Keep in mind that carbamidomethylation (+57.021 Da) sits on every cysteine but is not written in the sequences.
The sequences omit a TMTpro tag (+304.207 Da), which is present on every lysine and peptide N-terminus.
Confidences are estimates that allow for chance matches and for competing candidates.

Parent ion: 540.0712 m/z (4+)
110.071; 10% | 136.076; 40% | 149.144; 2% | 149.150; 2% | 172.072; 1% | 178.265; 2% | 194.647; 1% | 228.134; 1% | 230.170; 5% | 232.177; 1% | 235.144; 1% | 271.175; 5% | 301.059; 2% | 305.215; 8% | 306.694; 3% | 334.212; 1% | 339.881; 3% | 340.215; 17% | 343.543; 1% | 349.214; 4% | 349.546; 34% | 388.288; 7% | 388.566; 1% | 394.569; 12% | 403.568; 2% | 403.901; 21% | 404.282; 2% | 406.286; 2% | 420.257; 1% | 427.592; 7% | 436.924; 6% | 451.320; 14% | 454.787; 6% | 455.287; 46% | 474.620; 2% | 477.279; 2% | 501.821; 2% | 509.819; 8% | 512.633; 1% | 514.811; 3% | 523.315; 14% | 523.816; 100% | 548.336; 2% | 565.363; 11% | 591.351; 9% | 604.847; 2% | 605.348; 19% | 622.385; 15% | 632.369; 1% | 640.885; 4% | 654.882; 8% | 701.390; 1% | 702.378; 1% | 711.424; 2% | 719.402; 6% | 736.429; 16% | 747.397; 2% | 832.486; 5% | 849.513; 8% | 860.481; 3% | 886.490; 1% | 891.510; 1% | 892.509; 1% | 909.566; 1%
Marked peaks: imm(H) 110.07, imm(Y) 136.08, int(NG) 172.07, int(LN) 228.13, tag ion 305.22, b4+++ 349.55, b5+++ 403.90, b6+++ 436.92, y1 451.32, b3++ 455.29, b7+++ 474.62, b8+++ 512.63, b4-H2O++ 514.81, b4++ 523.82, y2-NH3 548.34, y2 565.36, b5++ 605.35, y3 622.39, b6++ 654.88, b7++ 711.42, y4-NH3 719.40, y4 736.43, y5-NH3 832.49, y5 849.51, b3 909.57
Potential peptides:
  KGDHYVLNGNK (confidence 0.99)
Modified residues: only the fixed ones | Elemental formula: C78[13C]21H160N20[15N]6O26 | Error: +1.5 ppm | Intensity explained: 72% | Source protein: Isovaleryl-CoA dehydrogenase, mitochondrial (Ivd, Q9JHI5) | Protein positions: 184-194 | Observed mass: 2156.256 Da

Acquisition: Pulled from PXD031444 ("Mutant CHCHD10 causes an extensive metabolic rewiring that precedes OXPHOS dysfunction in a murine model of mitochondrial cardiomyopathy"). The sample derives from Mus musculus. The sample: material: heart. Digestion of the proteins employed trypsin. Spectra from Orbitrap Fusion Lumos, fragmentation method HCD.